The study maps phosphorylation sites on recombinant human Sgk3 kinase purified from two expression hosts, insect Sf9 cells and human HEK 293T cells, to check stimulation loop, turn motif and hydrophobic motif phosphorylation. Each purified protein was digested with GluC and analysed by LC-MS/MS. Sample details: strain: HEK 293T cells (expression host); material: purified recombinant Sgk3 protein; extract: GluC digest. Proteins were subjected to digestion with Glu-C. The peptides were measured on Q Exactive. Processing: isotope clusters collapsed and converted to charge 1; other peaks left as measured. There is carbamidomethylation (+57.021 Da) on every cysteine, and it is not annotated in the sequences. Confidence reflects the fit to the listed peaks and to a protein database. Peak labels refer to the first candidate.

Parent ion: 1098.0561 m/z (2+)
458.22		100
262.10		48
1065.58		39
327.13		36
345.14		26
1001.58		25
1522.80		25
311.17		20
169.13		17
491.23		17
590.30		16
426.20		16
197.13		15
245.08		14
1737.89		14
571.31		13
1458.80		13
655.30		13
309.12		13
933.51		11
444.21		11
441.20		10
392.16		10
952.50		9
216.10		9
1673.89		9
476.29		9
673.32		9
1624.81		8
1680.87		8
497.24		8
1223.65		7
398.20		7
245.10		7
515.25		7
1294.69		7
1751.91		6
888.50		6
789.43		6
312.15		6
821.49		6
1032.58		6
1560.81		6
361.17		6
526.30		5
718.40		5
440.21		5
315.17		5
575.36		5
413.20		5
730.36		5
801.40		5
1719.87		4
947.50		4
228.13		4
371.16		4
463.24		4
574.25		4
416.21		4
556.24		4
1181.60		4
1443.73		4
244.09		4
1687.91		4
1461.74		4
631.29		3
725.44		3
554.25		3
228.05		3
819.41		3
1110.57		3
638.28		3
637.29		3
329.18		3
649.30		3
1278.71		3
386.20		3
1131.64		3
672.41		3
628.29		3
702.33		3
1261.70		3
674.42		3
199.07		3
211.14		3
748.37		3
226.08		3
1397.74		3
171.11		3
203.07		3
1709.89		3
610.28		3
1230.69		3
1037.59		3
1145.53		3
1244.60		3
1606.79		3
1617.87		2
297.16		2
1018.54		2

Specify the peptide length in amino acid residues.
The peptide is 20 residues long.

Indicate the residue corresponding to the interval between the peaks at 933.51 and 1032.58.
For a gap of 99.07, the match is valine (V), with residue mass 99.07.

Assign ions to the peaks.
262.10: y2, 361.17: y3, 458.22: y4, 571.31: y5, 933.51: y8, 1032.58: y9, 1131.64: y10, 1278.71: y11, 1522.80: y13, 1680.87: y15, 1751.91: y16, 345.14: b3, 444.21: b4, 515.25: b5, 673.32: b7, 1461.74: b14, 1624.81: b15, 1737.89: b16, 244.09: y2-H2O, 245.08: y2-NH3, 440.21: y4-H2O, 441.20: y4-NH3, 1458.80: y13-CH4SO, 1687.91: y16-CH4SO, 199.07: b2-H2O, 327.13: b3-H2O, 426.20: b4-H2O, 497.24: b5-H2O, 655.30: b7-H2O, 1145.53: b11-H2O, 1244.60: b12-H2O, 1397.74: b14-CH4SO, 1443.73: b14-H2O, 1560.81: b15-CH4SO, 1606.79: b15-H2O, 1673.89: b16-CH4SO, 1719.87: b16-H2O, 416.21: a4, 1709.89: a16, 169.13: internal-PV-CO, 171.11: internal-VA, 197.13: internal-PV, 211.14: internal-LP, 216.10: internal-SQ, 228.13: internal-QV, 245.10: internal-PM[Oxidation], 297.16: internal-SQV-H2O, 311.17: internal-PVN, 315.17: internal-SQV, 329.18: internal-VAGT, 386.20: internal-SQVA, 392.16: internal-PM[Oxidation]F, 476.29: internal-KAYL, 491.23: internal-PM[Oxidation]FV, 590.30: internal-PM[Oxidation]FVV, 718.40: internal-PM[Oxidation]FVVK

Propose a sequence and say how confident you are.
ESQVAGTPM[Oxidation]FVVKAYLPVNE
Estimated probability: 0.99
Could also be: none

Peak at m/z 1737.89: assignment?
The ion b16 accounts for m/z 1737.89: the first 16 residues (ESQVAGTPMFVVKAYL), charge 1+.